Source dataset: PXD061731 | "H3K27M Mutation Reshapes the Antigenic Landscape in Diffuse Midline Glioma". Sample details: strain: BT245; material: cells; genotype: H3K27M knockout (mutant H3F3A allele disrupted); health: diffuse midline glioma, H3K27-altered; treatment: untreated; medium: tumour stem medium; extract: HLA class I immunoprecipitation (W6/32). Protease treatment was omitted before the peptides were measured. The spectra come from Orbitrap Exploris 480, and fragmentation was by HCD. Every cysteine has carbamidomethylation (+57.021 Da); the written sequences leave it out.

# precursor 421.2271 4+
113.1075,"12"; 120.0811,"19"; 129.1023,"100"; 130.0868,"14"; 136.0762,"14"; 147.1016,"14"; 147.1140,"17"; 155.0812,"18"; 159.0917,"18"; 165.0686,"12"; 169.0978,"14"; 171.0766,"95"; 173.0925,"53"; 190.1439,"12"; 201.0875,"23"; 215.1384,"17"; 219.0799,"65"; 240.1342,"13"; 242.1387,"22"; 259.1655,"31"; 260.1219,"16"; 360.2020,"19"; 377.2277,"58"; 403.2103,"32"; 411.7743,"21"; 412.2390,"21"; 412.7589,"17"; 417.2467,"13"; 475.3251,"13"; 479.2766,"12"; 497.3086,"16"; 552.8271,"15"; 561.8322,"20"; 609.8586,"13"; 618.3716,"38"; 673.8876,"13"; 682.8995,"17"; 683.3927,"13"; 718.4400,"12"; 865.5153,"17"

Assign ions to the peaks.
147.11 -> y_1, 475.33 -> y_4, 718.44 -> y_6, 865.52 -> y_7, 497.31 -> y_8 2+, 561.83 -> y_9 2+, 618.37 -> y_10 2+, 682.90 -> y_11 2+, 479.28 -> y_12 3+, 129.10 -> y_1-H2O, 130.09 -> y_1-NH3, 552.83 -> y_9-H2O 2+, 609.86 -> y_10-NH3 2+, 673.89 -> y_11-H2O 2+, 219.08 -> a_2, 120.08 -> imm. F

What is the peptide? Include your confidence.
DMAEIEKFDKSKLK (very strong, 99%)